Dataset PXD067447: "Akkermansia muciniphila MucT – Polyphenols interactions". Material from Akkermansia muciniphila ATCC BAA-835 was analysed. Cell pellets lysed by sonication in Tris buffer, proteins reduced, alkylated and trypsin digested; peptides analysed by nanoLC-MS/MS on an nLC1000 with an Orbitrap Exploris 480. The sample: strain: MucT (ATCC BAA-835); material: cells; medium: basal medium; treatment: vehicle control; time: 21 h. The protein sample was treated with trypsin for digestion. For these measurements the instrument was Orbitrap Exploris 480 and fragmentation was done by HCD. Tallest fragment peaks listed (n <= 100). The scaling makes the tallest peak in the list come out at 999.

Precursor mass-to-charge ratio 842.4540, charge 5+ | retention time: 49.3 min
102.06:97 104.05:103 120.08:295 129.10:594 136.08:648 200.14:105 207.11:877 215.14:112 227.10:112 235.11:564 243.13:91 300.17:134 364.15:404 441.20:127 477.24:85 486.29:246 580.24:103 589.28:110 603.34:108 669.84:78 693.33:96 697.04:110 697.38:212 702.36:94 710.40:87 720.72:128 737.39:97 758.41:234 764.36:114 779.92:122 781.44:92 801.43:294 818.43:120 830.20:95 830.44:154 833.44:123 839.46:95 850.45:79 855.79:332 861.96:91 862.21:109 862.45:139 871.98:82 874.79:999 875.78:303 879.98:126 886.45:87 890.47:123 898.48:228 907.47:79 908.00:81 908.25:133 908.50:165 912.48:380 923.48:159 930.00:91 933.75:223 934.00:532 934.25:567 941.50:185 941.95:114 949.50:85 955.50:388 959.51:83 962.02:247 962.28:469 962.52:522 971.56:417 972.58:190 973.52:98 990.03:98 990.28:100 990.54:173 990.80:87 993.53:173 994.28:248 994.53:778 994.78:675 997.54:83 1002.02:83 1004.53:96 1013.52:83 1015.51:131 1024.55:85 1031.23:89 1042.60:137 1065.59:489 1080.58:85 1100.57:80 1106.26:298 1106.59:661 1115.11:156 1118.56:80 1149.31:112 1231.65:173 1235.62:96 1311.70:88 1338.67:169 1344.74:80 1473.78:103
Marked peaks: y23^3+ = 874.79, a2 = 207.11, y29^3+ iso1 = 1106.59, immonium Y = 136.08, y1-18 = 129.10, b2 = 235.11, y8 = 971.56, b3 = 364.15, y25^3+ = 955.50, y24^3+ = 912.48, y22^3+ = 855.79, y29^3+ = 1106.26, y21^3+ = 801.43, y8^2+ = 486.29, y20^3+ = 758.41, y18^3+ iso1 = 697.38, b11 = 1231.65, y9 = 1042.60, y19^3+ = 720.72, b7 = 764.36, y18^3+ = 697.04, y10^2+ = 603.34, b5 = 580.24, b13 = 1473.78, b13^2+ = 737.39, immonium E = 102.06, b6 = 693.33, y23^2+ = 1311.70, b4 = 477.24, y19^2+ = 1080.58, y15-18^2+ = 871.98, b10 = 1118.56, b12 = 1344.74
Sequences that fit:
* AYELCLAKPELLEIGYEIAGDRIEEAIYAPSKVERQK	0.90
Elemental formula: C189H303N47O59S | Precursor mass error: +10.9 ppm | Intensity explained: 44% | Cleavages seen: 20 of 36 | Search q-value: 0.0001 | Protein: Polyribonucleotide nucleotidyltransferase (pnp, B2UNA9) | Protein positions: 231-267 | Taxon: Akkermansia muciniphila | Order not shown by the fragments: A1-Y2, P9-E10, G20-I27, P30-K37